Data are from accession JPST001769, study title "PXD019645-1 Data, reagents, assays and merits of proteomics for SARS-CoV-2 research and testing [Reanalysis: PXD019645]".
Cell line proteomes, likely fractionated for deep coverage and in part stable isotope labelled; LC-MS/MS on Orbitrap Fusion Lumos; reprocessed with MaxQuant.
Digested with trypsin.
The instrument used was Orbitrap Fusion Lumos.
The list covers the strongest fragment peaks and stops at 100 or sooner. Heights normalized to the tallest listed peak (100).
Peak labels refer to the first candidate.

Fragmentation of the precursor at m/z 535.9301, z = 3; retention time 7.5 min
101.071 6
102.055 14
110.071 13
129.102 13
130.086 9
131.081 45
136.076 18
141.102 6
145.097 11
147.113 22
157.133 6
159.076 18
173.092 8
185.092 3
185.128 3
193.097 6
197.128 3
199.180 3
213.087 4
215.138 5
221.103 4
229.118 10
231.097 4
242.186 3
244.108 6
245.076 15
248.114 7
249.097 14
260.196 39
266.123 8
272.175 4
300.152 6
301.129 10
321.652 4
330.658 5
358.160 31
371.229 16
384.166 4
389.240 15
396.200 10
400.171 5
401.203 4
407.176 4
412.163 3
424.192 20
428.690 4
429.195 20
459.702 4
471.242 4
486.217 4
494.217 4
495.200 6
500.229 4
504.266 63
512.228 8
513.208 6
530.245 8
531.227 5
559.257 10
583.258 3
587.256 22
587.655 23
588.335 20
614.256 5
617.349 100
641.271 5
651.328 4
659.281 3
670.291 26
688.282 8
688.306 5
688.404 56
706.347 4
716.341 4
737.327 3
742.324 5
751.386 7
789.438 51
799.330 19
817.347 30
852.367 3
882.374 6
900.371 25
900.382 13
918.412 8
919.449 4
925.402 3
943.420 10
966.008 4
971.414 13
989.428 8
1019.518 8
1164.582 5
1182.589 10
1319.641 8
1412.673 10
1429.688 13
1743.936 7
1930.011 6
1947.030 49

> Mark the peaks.
* 617.349 = y5
* 504.266 = y4
* 789.438 = y7
* 131.081 = a2
* 260.196 = y2
* 358.160 = int. LDE
* 817.347 = b7
* 670.291 = b6-H2O
* 147.113 = y1
* 587.256 = b5
* 424.192 = b4
* 429.195 = int. ALDE
* 799.330 = b7-H2O
* 159.076 = b2
* 136.076 = imm(Y)
* 371.229 = y3-H2O
* 245.076 = int. DE
* 389.240 = y3
* 102.055 = imm(E)
* 1429.688 = y12-H2O
* 129.102 = y1-H2O
* 900.382 = b8-H2O
* 110.071 = imm(H)
* 971.414 = b9-H2O
* 145.097 = int. TA-CO
* 229.118 = int. LD
* 396.200 = a4
* 1182.589 = y10
* 301.129 = int. HY
* 130.086 = y1-NH3
* 1019.518 = y9
* 1319.641 = y11
* 989.428 = b9
* 266.123 = int. QH
* 173.092 = int. TA
* 101.071 = imm(Q)
* 157.133 = int. AL-CO
* 688.306 = b6
* 1164.582 = y10-H2O
* 400.171 = b7-H2O++
* 459.702 = b8++
* 401.203 = int. TALD
* 651.328 = y11-H2O++
* 500.229 = int. AQHY
* 213.087 = int. TE-H2O
* 486.217 = b9-H2O++
* 471.242 = int. LDEI
* 231.097 = int. TE
* 242.186 = y2-H2O
* 185.128 = int. AL

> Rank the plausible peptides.
SAQHYTETALDEIK
ID confidence: firm, 99%

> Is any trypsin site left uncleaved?
The peptide contains none.

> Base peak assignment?
The ion at m/z 617.349 is y5, corresponding to the last 5 residues (LDEIK), charge 1+.